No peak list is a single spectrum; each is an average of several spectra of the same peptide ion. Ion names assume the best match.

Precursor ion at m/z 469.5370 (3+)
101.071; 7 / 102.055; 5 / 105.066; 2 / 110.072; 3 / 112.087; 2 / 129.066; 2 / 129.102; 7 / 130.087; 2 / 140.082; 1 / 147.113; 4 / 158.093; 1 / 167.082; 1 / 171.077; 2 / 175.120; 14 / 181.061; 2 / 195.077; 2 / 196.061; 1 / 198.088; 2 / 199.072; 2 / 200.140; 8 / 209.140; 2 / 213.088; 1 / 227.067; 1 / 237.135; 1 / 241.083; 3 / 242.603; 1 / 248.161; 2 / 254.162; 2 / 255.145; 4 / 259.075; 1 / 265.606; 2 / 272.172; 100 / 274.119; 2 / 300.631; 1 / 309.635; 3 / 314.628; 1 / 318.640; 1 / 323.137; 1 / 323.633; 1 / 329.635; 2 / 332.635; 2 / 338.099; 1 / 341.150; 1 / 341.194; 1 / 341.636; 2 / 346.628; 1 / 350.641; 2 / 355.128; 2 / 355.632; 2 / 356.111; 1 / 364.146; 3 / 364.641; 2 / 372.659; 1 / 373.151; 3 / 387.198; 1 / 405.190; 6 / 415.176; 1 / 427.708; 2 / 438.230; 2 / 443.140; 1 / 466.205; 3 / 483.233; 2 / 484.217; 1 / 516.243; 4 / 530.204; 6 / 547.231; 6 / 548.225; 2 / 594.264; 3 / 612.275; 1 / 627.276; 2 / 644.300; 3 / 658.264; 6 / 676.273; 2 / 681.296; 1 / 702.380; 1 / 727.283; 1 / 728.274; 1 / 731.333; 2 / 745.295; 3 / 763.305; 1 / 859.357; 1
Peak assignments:
  175.120 y1
  272.172 y2
  387.198 y3
  516.243 y4
  644.300 y5
  731.333 y6
  676.273 b5
  763.305 b6
  158.093 y1-NH3
  254.162 y2-H2O
  255.145 y2-NH3
  627.276 y5-NH3
  213.088 b2-CH4SO
  259.075 b2-H2O
  415.176 b3-H2O
  484.217 b4-CH4SO
  530.204 b4-H2O
  265.606 b4-H2O(2+)
  612.275 b5-CH4SO
  658.264 b5-H2O
  329.635 b5-H2O(2+)
  745.295 b6-H2O
  373.151 b6-H2O(2+)
  102.055 a1
  405.190 a3
  547.231 M[Oxidation]RDQ internal
  101.071 imm Q
  112.087 imm R-NH3
  548.225 M[Oxidation]RDQ internal iso1
Candidate: EM[Oxidation]RDQSQEDPR (confident, 99%)
PTMs: oxidation on M2; Theoretical neutral mass: 1405.5892 Da; Cleavages seen: 6 of 10; Protein's organism: Escherichia coli; Order taken from the database: E1-Q5

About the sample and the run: Organism of origin: Escherichia coli. Precursors were fragmented using HCD.